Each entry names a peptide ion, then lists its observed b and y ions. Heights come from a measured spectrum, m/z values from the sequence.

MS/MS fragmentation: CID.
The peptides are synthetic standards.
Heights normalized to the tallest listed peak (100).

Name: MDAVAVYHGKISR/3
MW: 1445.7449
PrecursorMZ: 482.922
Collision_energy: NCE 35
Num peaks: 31
175.119 2 y1
188.121 1 y3(2+)
247.075 16 b2
252.169 1 y4(2+)
262.151 1 y2
280.679 1 y5(2+)
318.112 15 b3
349.209 8 y6(2+)
375.235 1 y3
417.180 10 b4
430.741 12 y7(2+)
444.208 1 b8(2+)
480.275 1 y8(2+)
488.217 1 b5
503.330 1 y4
515.793 65 y9(2+)
536.766 1 b10(2+)
560.352 3 y5
565.327 21 y10(2+)
587.286 2 b6
593.308 6 b11(2+)
600.846 100 y11(2+)
636.824 1 b12(2+)
658.359 83 y12(2+)
697.410 2 y6
750.349 1 b7
860.474 1 y7
887.408 1 b8
944.429 1 b9
959.542 1 y8
1030.579 1 y9

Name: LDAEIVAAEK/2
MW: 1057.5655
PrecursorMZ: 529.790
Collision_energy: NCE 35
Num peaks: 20
229.118 36 b2
259.153 1 y5(2+)
276.155 9 y2
300.155 13 b3
347.193 19 y3
380.216 1 y7(2+)
415.735 9 y8(2+)
418.230 42 y4
429.198 36 b4
473.248 2 y9(2+)
517.298 80 y5
542.282 21 b5
630.382 69 y6
641.350 25 b6
712.388 14 b7
759.425 30 y7
783.425 11 b8
830.462 100 y8
912.467 9 b9
945.489 16 y9

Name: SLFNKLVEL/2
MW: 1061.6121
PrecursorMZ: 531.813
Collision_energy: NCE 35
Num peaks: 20
201.123 18 b2
261.145 22 y2
301.200 1 y5(2+)
348.192 5 b3
352.211 1 b6(2+)
358.221 1 y6(2+)
360.213 8 y3
401.745 5 b7(2+)
431.755 18 y7(2+)
462.235 3 b4
466.266 65 b8(2+)
473.297 10 y4
488.297 2 y8(2+)
590.330 6 b5
601.392 3 y5
703.414 14 b6
715.435 13 y6
802.482 100 b7
862.503 63 y7
931.525 51 b8